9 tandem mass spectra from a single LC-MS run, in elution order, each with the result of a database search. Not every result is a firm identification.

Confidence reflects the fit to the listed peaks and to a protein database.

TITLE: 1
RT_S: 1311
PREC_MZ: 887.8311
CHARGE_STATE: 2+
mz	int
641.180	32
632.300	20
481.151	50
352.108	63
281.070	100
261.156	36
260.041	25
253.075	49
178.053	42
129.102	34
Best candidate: C[+39.9949]HAEC[+57.0215]INC[+57.0215]DAANDNK (confidence 0.40)
Explained peaks: 129.102 = y(1)-H2O, 253.075 = a(2), 261.156 = y(2), 281.070 = b(2), 352.108 = b(3), 481.151 = b(4), 632.300 = y(6), 641.180 = b(5)

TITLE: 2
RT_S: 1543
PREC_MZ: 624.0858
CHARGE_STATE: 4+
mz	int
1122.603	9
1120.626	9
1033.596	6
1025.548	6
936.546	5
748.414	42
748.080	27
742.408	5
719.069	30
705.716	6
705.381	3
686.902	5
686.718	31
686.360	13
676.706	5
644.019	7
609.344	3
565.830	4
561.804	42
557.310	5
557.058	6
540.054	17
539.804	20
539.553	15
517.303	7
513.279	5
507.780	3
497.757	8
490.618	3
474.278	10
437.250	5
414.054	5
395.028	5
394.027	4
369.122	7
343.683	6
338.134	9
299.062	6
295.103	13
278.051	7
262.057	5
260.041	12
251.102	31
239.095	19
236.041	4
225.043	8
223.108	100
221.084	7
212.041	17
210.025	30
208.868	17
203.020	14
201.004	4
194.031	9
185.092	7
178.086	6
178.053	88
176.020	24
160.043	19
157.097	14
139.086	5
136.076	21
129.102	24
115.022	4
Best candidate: SYSPPVRVPC[+57.0215]VKPPNKPDGRGGK isolated at M+1 (confidence 0.90)
Explained intensity: 51%
Explained peaks: 129.102 = y(1)-H2O, 136.076 = imm(Y), 223.108 = a(2), 251.102 = b(2), 338.134 = b(3), 343.683 = y(7)^2, 437.250 = int. KPPN, 474.278 = y(5), 513.279 = y(10)^2, 539.553 = y(20)^4, 539.804 = y(20)^4 iso1, 540.054 = y(20)^4 iso2, 561.804 = y(11)^2, 686.360 = y(7), 686.718 = y(19)^3, 719.069 = y(20)^3, 748.080 = y(21)^3, 748.414 = y(21)^3 iso1, 1025.548 = y(10), 1122.603 = y(11)

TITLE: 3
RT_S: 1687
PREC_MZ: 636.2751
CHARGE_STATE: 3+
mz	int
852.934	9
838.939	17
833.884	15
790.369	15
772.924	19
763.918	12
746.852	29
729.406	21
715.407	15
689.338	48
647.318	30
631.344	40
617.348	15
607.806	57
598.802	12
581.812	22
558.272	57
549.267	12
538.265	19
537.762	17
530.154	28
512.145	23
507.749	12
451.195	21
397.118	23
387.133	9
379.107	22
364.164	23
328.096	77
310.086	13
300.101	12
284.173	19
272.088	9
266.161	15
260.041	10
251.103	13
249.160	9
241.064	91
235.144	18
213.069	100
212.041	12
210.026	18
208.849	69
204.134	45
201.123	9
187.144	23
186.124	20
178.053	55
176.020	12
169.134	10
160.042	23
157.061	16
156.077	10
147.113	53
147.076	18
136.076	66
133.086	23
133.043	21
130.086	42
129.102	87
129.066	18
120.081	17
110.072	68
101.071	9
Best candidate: C[+39.9949]PSSDYVTNAARSAC[+57.0215]HK (confidence 0.75)
Explained peaks: 110.072 = imm(H), 129.102 = y(1)-H2O, 130.086 = y(1)-NH3, 133.043 = imm(C(cam)), 136.076 = imm(Y), 147.113 = y(1), 201.123 = int. VT, 213.069 = a(2), 241.064 = b(2), 266.161 = y(2)-H2O, 284.173 = y(2), 300.101 = a(3), 310.086 = b(3)-H2O, 328.096 = b(3), 397.118 = b(4)-H2O, 507.749 = y(9)^2, 512.145 = b(5)-H2O, 530.154 = b(5), 549.267 = y(10)-H2O^2, 558.272 = y(10)^2, 598.802 = y(11)-H2O^2, 607.806 = y(11)^2, 689.338 = y(12)^2, 746.852 = y(13)^2, 790.369 = y(14)^2, 833.884 = y(15)^2

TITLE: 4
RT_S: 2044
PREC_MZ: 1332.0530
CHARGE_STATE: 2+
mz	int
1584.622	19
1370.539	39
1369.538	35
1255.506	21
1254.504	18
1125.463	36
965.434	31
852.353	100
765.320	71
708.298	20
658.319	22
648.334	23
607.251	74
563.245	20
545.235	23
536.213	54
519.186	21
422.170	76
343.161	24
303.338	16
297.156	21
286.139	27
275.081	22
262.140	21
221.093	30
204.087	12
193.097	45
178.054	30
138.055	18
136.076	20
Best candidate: GYIGDGINC[+57.0215]QDVDEC[+57.0215]LSGTANC[+57.0215]DK isolated at M+2 (confidence 0.98)
Explained intensity: 86%
Explained peaks: 136.076 = imm(Y), 193.097 = a(2), 221.093 = b(2), 262.140 = y(2), 275.081 = int. NC[+57.0215], 286.139 = int. IGD, 343.161 = int. QDV, 422.170 = y(3), 519.186 = y(4)-NH3, 536.213 = y(4), 545.235 = b(6)-H2O, 563.245 = b(6), 607.251 = y(5), 658.319 = b(7)-H2O, 708.298 = y(6), 765.320 = y(7), 852.353 = y(8), 965.434 = y(9), 1125.463 = y(10), 1254.504 = y(11), 1255.506 = y(11) iso1, 1369.538 = y(12), 1370.539 = y(12) iso1

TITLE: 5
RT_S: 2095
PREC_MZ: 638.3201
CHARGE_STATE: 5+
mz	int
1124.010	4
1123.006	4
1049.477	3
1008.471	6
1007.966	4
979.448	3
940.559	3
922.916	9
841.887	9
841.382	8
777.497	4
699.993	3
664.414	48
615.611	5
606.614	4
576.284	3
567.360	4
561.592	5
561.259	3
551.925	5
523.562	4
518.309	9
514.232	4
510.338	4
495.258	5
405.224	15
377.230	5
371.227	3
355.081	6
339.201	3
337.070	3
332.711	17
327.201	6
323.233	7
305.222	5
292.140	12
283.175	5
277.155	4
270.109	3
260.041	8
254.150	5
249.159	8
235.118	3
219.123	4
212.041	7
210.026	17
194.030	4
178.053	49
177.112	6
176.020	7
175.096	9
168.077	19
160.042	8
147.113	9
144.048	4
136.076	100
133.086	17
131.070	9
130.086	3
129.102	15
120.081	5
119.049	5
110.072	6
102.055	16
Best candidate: KADGSC[+57.0215]VAKPHC[+57.0215]PC[+57.0215]IYLGTEYLPGHILK isolated at M+3 (confidence 0.90)
Explained intensity: 58%
Explained peaks: 102.055 = imm(E), 110.072 = imm(H), 129.102 = y(1)-H2O, 130.086 = y(1)-NH3, 136.076 = imm(Y), 147.113 = y(1), 235.118 = int. PH, 249.159 = int. IY-CO, 277.155 = int. IY, 292.140 = int. PGH, 332.711 = y(6)^2, 405.224 = int. LPGH, 510.338 = y(4), 518.309 = int. PGHIL, 523.562 = b(14)^3, 561.259 = b(15)^3, 561.592 = b(15)^3 iso1, 567.360 = y(5), 576.284 = b(11)^2, 615.611 = b(16)^3, 664.414 = y(6), 777.497 = y(7), 841.382 = b(15)^2, 841.887 = b(15)^2 iso1, 922.916 = b(16)^2, 940.559 = y(8), 979.448 = b(17)^2, 1007.966 = b(18)^2, 1008.471 = b(18)^2 iso1, 1049.477 = b(19)-H2O^2, 1123.006 = b(20)^2

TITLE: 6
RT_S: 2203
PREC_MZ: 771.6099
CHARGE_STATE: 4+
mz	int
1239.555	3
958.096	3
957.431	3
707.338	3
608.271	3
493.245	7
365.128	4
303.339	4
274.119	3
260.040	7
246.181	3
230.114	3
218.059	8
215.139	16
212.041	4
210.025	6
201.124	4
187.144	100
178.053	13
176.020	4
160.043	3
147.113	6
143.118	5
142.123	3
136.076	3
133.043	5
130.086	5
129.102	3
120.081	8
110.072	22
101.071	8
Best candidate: TLGC[+57.0215]FIDTGNRDLPFHSAGTTDVN[+0.9840]SC[+57.0215]VK (confidence 0.90)
Explained intensity: 73%
Explained peaks: 110.072 = imm(H), 120.081 = imm(F), 129.102 = y(1)-H2O, 130.086 = y(1)-NH3, 133.043 = imm(C(cam)), 147.113 = y(1), 187.144 = a(2), 215.139 = b(2), 218.059 = int. GC[+57.0215], 230.114 = int. AGT, 246.181 = y(2), 365.128 = int. GC[+57.0215]F, 493.245 = y(4), 608.271 = y(5), 707.338 = y(6), 1239.555 = y(12)

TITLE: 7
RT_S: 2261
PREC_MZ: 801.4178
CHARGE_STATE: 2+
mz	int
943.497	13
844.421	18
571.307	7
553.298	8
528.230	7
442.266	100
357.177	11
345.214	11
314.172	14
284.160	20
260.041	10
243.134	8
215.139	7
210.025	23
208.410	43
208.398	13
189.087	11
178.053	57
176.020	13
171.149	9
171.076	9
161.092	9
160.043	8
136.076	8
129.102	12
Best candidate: TSIENLVC[+57.0215]IEPPTK isolated at M+1 (confidence 0.90)
Explained intensity: 56%
Explained peaks: 129.102 = y(1)-H2O, 161.092 = a(2), 171.076 = b(2)-H2O, 189.087 = b(2), 215.139 = int. IE-CO, 243.134 = int. IE, 284.160 = b(3)-H2O, 345.214 = y(3), 357.177 = int. IEN, 442.266 = y(4), 528.230 = b(5)-NH3, 553.298 = y(5)-H2O, 571.307 = y(5), 844.421 = y(7), 943.497 = y(8)

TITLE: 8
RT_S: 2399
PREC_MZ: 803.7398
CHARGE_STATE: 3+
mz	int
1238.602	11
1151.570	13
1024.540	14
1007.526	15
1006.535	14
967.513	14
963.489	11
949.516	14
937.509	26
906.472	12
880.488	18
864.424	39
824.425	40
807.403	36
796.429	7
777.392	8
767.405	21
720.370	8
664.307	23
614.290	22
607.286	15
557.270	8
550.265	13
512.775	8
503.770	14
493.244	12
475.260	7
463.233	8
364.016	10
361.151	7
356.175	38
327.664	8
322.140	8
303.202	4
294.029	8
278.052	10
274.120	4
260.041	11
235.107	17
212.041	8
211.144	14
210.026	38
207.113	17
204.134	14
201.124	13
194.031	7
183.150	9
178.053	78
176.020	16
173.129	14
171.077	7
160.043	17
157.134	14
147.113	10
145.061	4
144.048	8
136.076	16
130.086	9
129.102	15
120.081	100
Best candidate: [+57.0215]-GDRDLPILSFSGSTVSINSC[+57.0215]VK (confidence 0.60)
Explained peaks: 120.081 = imm(F), 129.102 = y(1)-H2O, 130.086 = y(1)-NH3, 145.061 = int. SG, 147.113 = y(1), 173.129 = int. LS-CO, 183.150 = int. LP-CO, 201.124 = int. LS, 207.113 = int. SF-CO, 211.144 = int. LP, 235.107 = int. SF, 322.140 = int. SFS, 356.175 = b(6)^2, 493.244 = y(4), 503.770 = b(9)-H2O^2, 512.775 = b(9)^2, 607.286 = y(5), 614.290 = b(5), 720.370 = y(6), 796.429 = a(7), 807.403 = y(7), 824.425 = b(7), 906.472 = y(8), 937.509 = b(8), 1006.535 = b(9)-H2O, 1007.526 = y(9), 1024.540 = b(9), 1151.570 = y(11), 1238.602 = y(12)

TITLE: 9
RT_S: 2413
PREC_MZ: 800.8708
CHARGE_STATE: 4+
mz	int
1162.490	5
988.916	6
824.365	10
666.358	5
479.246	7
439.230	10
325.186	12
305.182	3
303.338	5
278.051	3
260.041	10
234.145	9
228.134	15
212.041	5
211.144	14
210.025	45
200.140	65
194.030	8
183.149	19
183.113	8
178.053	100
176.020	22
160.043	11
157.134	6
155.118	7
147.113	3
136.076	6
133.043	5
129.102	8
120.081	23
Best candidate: NLPINNPIEFASNFRTGGDSC[+57.0215]ASEESSASK isolated at M+1 (confidence 0.90)
Explained intensity: 41%
Explained peaks: 120.081 = imm(F), 129.102 = y(1)-H2O, 133.043 = imm(C(cam)), 147.113 = y(1), 200.140 = a(2), 228.134 = b(2), 234.145 = y(2), 305.182 = y(3), 325.186 = b(3), 439.230 = int. PINN, 479.246 = y(5), 666.358 = b(6), 824.365 = y(8), 988.916 = y(19)^2, 1162.490 = y(22)^2

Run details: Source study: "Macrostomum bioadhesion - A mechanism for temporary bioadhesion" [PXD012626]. The sample was taken from Macrostomum lignano. The sample: strain: DV1; material: adhesive footprints. Proteins were digested with trypsin. MS instrument: Q Exactive | fragmentation: HCD.